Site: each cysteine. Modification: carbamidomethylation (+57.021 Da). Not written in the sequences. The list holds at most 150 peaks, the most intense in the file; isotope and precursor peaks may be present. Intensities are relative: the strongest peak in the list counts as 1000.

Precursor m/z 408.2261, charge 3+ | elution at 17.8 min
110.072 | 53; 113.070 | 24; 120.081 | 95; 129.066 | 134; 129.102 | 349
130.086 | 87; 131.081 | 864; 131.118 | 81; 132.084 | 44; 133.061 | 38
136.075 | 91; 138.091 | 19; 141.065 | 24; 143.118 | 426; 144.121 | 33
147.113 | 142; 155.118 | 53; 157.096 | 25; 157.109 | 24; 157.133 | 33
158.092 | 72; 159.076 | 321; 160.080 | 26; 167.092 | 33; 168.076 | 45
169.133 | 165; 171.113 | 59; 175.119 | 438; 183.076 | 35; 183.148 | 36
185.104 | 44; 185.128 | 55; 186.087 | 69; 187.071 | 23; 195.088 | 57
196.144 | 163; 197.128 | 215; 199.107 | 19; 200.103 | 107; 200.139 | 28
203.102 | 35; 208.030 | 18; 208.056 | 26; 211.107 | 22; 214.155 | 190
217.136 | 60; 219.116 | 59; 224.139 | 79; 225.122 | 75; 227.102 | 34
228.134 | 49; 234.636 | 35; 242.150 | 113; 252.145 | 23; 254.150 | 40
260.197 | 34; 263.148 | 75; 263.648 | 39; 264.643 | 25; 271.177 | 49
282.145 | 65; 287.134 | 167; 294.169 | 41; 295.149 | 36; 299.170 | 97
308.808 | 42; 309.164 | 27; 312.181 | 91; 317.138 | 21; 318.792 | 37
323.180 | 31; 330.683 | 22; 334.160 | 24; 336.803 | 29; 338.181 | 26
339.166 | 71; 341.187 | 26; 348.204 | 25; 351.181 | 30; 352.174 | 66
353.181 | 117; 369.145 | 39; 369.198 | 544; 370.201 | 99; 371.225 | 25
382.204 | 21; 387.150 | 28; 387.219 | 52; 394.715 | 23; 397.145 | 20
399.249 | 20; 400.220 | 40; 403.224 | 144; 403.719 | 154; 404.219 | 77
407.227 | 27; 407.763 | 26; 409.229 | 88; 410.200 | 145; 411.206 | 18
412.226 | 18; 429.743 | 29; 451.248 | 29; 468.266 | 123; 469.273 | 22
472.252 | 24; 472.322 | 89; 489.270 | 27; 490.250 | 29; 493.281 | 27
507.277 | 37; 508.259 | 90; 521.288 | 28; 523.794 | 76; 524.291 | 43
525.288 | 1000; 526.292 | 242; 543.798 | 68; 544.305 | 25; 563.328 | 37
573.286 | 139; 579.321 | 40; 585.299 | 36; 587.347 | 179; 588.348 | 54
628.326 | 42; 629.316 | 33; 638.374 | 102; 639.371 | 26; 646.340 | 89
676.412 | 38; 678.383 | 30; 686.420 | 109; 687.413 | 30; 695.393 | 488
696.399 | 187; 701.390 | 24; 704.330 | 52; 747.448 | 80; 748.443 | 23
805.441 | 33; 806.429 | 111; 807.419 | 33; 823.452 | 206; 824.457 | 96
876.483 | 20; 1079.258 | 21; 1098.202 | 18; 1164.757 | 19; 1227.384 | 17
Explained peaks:
y1 +R	175.119
y2 +H	312.181
y3 +G	369.198
y3^2	185.104
y4 +V	468.266
y4^2	234.636
y5 +G	525.288
y5^2	263.148
y6 +I	638.374
y7 +G	695.393
y7^2	348.204
y8 +Q	823.452
y8^2	412.226
b2 +SA	159.076
b3 +Q	287.134
b4 +I	400.220
b6 +QG	585.299
y1-H2O	157.109
y1-NH3	158.092
y2-H2O	294.169
y2-NH3	295.149
y3-NH3	352.174
y5-NH3	508.259
y8-NH3	806.429
y8-NH3^2	403.719
b2-H2O	141.065
b4-H2O	382.204
a2	131.081
internal GV-CO	129.102
internal GI-CO	143.118
internal GV	157.096
internal GH-CO	167.092
internal GI	171.113
internal QG	186.087
internal GH	195.088
internal AQ	200.103
internal QI-CO	214.155
internal GIG	228.134
internal QI	242.150
internal IQG	299.170
immonium H	110.072
a2 13C	132.084
internal GI-CO 13C	144.121
b2 13C	160.080
y5^2 13C	263.648
y3 13C	370.201
y8-NH3^2 13C	404.219
y4 13C	469.273
y5 13C	526.292
y7 13C	696.399
y8 13C	824.457
Peptide call: SAQIQGIGVGHR (prob. 99%)
Molecular formula: C51H87N19O16
Theoretical neutral mass: 1221.6578 Da
Precursor error: -1.1 ppm
Explained intensity: 60%
Backbone bonds with an ion: 10 of 11
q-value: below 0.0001
Observed mass: 1221.656 Da

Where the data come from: The enzyme used for digestion was trypsin. Note that the data were acquired on Q Exactive with HCD fragmentation.